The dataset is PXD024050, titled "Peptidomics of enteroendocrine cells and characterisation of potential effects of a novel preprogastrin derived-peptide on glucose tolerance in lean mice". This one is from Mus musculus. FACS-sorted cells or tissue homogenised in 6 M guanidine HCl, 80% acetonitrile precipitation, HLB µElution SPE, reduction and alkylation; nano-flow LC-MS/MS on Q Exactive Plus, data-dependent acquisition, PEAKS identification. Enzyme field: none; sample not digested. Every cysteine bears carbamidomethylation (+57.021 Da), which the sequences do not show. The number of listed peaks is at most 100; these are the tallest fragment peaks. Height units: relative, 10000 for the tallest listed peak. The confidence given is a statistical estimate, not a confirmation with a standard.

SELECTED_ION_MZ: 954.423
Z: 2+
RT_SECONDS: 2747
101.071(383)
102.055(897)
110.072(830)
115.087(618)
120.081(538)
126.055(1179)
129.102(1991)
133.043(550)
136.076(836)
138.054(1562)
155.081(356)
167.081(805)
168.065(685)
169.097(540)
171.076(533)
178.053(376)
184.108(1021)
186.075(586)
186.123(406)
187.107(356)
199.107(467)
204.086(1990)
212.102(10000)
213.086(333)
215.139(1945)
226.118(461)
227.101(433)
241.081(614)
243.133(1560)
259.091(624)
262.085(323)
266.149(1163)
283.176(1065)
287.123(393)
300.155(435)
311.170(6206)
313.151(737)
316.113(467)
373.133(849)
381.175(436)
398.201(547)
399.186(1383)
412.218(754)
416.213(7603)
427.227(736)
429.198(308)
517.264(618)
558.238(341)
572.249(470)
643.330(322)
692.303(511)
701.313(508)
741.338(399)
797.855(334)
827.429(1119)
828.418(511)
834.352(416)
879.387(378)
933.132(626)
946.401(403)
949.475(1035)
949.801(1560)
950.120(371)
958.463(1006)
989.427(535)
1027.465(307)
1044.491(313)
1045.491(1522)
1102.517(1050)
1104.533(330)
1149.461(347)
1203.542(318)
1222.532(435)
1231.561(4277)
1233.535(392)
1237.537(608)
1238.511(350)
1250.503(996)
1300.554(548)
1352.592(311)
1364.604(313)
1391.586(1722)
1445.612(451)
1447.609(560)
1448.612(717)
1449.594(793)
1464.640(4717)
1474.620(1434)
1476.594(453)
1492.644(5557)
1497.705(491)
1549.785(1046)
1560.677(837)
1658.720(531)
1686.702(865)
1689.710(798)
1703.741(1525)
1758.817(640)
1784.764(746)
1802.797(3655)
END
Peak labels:
| m/z | ion |
|---|---|
| 416.21 | y4 |
| 517.26 | y5 +T |
| 1237.54 | y11 |
| 243.13 | b2 +LE |
| 300.16 | b3 +G |
| 429.20 | b4 +E |
| 558.24 | b5 +E |
| 827.43 | b7 +IR |
| 958.46 | b8 +M |
| 1045.49 | b9 +S |
| 1102.52 | b10 +G |
| 1231.56 | b11 +E |
| 1391.59 | b12 +C |
| 1492.64 | b13 +T |
| 1703.74 | b15 +PN |
| 1802.80 | b16 +V |
| 187.11 | y2-H2O |
| 398.20 | y4-H2O |
| 399.19 | y4-NH3 |
| 1474.62 | b13-H2O |
| 1686.70 | b15-NH3 |
| 215.14 | a2 |
| 1464.64 | a13 |
| 311.17 | int PNV |
| 313.15 | int TPN |
| 316.11 | int EGE |
| 412.22 | int TPNV |
| 102.06 | imm E |
| 133.04 | imm C(cam) |
Best hit: LEGEEIRMSGECTPNVS (prob. 0.99)
Modifications: only the fixed ones
Share of listed intensity explained: 50%
Cleavages seen: 14 of 16
From protein: Keratin, type II cytoskeletal 1 (Krt1, P04104)
Location: 494-510
Protein's organism: Mus musculus
Observed mass: 1906.831 Da
Residues whose order the peaks leave open: L1-E2, P14-N15